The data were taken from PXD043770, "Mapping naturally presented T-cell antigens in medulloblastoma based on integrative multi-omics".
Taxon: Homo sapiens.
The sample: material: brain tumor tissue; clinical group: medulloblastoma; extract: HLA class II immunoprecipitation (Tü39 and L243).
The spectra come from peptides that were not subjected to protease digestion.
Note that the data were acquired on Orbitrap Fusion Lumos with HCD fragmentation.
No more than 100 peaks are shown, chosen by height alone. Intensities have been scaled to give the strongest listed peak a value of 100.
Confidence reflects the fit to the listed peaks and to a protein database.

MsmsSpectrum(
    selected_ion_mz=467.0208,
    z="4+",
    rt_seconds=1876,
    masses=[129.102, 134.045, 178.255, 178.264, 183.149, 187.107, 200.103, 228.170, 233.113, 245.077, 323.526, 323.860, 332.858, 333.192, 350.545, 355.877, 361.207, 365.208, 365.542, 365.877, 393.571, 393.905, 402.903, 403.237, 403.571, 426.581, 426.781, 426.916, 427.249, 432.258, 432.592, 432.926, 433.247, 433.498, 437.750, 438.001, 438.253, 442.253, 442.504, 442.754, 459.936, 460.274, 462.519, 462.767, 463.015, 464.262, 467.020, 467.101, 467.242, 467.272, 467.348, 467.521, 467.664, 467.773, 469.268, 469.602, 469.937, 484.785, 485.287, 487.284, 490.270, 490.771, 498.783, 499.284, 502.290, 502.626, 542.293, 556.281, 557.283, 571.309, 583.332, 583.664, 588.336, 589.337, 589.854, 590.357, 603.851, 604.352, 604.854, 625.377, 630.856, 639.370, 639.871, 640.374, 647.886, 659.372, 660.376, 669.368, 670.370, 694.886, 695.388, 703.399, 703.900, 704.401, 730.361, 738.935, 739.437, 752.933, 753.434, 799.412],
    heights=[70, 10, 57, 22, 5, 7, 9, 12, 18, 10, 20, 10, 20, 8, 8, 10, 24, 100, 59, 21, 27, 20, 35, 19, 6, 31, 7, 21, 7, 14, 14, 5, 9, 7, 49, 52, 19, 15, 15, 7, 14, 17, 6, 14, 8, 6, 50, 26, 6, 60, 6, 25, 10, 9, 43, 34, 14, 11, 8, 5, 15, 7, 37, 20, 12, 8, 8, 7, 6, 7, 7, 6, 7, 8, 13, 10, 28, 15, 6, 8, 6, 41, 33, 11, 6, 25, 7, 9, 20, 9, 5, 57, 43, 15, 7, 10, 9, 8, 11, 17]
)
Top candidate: RRHGRAYVPIAQVKDV 99%
Mods: none
Calculated mass: 1864.0544 Da
Intensity explained: 60%
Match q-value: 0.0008
Protein match: Transmembrane glycoprotein NMB (GPNMB, Q14956)
Protein's organism: Homo sapiens
Measured neutral mass: 1864.054 Da
Order taken from the database: R1-V8
Explained peaks: int. AQ = 200.103 | int. VK = 228.170 | y2 = 233.113 | b8^3+ = 332.858 | b8^3+ isotope = 333.192 | y3 = 361.207 | b9^3+ = 365.208 | b9^3+ isotope = 365.542 | b9^3+ 2nd isotope = 365.877 | b10^3+ = 402.903 | b10^3+ isotope = 403.237 | b10^3+ 2nd isotope = 403.571 | b11^3+ = 426.581 | b11^3+ isotope = 426.916 | b11^3+ 2nd isotope = 427.249 | b3-H2O = 432.258 | y4 = 460.274 | precursor-H2O^4+ = 462.519 | precursor-NH3^4+ = 462.767 | precursor-NH3^4+ isotope = 463.015 | precursor^4+ = 467.020 | precursor^4+ isotope = 467.272 | precursor^4+ 2nd isotope = 467.521 | precursor^4+ 3rd isotope = 467.773 | b12^3+ = 469.268 | b12^3+ isotope = 469.602 | b12^3+ 2nd isotope = 469.937 | b8^2+ = 498.783 | b8^2+ isotope = 499.284 | b13^3+ = 502.290 | b13^3+ isotope = 502.626 | y5-NH3 = 571.309 | b15^3+ = 583.332 | b15^3+ isotope = 583.664 | y5 = 588.336 | b10^2+ = 603.851 | b10^2+ isotope = 604.352 | b10^2+ 2nd isotope = 604.854 | b11-NH3^2+ = 630.856 | b11^2+ = 639.370 | b11^2+ isotope = 639.871 | b11^2+ 2nd isotope = 640.374 | y6 = 659.372 | y6 isotope = 660.376 | b12-NH3^2+ = 694.886 | b12-NH3^2+ isotope = 695.388 | b12^2+ = 703.399 | b12^2+ isotope = 703.900 | b12^2+ 2nd isotope = 704.401 | b13^2+ = 752.933 | b13^2+ isotope = 753.434